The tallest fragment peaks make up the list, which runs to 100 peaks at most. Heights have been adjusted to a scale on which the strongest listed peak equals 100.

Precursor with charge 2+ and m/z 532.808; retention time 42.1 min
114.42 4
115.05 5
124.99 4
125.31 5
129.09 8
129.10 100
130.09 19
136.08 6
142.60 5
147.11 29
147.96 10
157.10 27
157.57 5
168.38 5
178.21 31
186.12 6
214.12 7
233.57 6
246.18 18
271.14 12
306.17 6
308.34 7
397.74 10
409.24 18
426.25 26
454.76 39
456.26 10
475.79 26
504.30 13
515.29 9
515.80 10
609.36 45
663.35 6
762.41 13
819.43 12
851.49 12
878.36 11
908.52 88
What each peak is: 147.11 (y1 +K), 246.18 (y2 +V), 409.24 (y3 +Y), 609.36 (y5 +SL), 851.49 (y6 +K[GG]), 426.25 (y6++), 908.52 (y7 +G), 454.76 (y7++), 504.30 (y8++ +V), 157.10 (b2 +GV), 214.12 (b3 +G), 456.26 (b4 +K[GG]), 819.43 (b7 +SLY), 130.09 (y1-NH3), 129.10 (a2), 186.12 (a3), 136.08 (Y immonium)
ID: GVGK[GG]SLYVK
Assignment confidence: 99%
Calculated mass: 1063.6026 Da; Cleavages seen: 7 of 8; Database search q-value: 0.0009; From protein: E3 ubiquitin-protein ligase RNF213 (RNF213, Q63HN8); Position in protein: 1995-2003; Taxon: Homo sapiens; Observed mass: 1063.601 Da; Peptide ends: one end was not made by the enzyme; Residues whose order the peaks leave open: S5-L6

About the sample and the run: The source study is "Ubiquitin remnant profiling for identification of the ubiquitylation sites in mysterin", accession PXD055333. The sample material stems from Homo sapiens. Sample conditions: strain: HEK293T; material: cells; genotype: mysterin RING finger mutant (H4014N) overexpression; extract: K-ε-GG ubiquitin remnant peptide enrichment. The sample was digested using trypsin. Measured on Orbitrap Fusion Lumos (HCD).